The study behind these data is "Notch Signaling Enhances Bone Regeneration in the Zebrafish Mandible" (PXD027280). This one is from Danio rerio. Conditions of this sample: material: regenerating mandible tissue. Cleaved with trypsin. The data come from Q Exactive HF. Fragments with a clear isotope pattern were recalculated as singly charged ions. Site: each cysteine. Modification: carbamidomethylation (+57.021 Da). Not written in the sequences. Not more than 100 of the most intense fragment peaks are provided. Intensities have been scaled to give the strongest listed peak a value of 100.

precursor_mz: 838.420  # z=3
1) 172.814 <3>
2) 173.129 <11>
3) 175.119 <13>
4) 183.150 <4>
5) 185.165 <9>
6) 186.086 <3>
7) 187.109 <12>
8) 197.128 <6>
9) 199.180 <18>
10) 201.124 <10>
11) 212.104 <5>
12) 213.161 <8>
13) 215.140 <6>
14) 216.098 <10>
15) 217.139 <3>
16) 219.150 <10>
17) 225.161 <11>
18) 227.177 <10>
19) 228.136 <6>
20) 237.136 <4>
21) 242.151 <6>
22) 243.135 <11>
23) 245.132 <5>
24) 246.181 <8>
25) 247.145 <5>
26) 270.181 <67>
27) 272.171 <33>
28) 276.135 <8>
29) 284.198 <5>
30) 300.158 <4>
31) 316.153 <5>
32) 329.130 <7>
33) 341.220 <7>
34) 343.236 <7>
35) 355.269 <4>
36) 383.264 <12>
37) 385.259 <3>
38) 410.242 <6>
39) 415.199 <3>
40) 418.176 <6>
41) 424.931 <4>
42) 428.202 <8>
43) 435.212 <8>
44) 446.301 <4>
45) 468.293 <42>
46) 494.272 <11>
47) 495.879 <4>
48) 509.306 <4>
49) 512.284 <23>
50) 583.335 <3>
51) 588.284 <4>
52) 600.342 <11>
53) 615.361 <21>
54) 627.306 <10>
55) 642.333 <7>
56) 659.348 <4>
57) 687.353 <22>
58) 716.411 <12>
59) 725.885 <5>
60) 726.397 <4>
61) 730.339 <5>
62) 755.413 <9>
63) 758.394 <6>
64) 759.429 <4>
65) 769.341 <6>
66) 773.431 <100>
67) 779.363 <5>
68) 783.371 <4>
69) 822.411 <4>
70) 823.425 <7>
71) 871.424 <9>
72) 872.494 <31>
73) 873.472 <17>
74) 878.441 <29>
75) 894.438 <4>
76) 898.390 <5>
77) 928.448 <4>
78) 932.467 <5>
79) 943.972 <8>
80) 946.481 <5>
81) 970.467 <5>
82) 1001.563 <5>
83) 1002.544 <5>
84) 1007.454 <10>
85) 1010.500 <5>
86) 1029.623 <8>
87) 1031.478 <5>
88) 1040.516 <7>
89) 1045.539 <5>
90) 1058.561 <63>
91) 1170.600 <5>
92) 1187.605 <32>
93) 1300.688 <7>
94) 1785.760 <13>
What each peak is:
- 175.119: y1
- 187.109: SV internal
- 197.128: PV internal
- 215.140: EL-CO internal
- 228.136: VAG internal
- 242.151: AGI internal
- 243.135: EL internal
- 272.171: y2
- 300.158: LEG internal
- 329.130: b3-H2O
- 341.220: VAGI internal
- 418.176: CSVA internal
- 468.293: y4
- 615.361: y5
- 642.333: y12-NH3++
- 687.353: b7
- 716.411: y6
- 755.413: y7-H2O
- 773.431: y7
- 872.494: y8
- 1058.561: y10
- 1187.605: y11
- 1300.688: y12
First choice: VCSVAGIYFSELEGEVGTFPVPR
Estimated probability: 99%
Modifications: only the fixed ones
Elemental formula: C114H173N27O35S
Monoisotopic mass: 2512.2308 Da
Share of listed intensity explained: 45%
Backbone bonds with an ion: 11 of 22